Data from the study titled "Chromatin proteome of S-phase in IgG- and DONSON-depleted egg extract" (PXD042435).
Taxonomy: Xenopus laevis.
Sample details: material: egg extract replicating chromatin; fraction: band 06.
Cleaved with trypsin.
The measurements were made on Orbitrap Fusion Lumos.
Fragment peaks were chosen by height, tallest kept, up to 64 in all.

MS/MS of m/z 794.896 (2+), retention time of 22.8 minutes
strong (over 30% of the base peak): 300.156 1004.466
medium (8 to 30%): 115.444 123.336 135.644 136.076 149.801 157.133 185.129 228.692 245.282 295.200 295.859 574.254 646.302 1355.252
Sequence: AIDVSVPNFPADESK (90%)
Modifications: none | Formula: C70H109N17O25 | Monoisotopic mass: 1587.7781 Da | Matched intensity: 56% | Backbone bonds with an ion: 4 of 14 | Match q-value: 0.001 | Residues the ladder does not order: A1-I2, V4-V6, P7-F9, P10-K15
Marked peaks:
| m/z | ion |
|---|---|
| 646.302 | y6 |
| 1004.466 | y9 |
| 185.129 | b2 |
| 300.156 | b3 |
| 157.133 | a2 |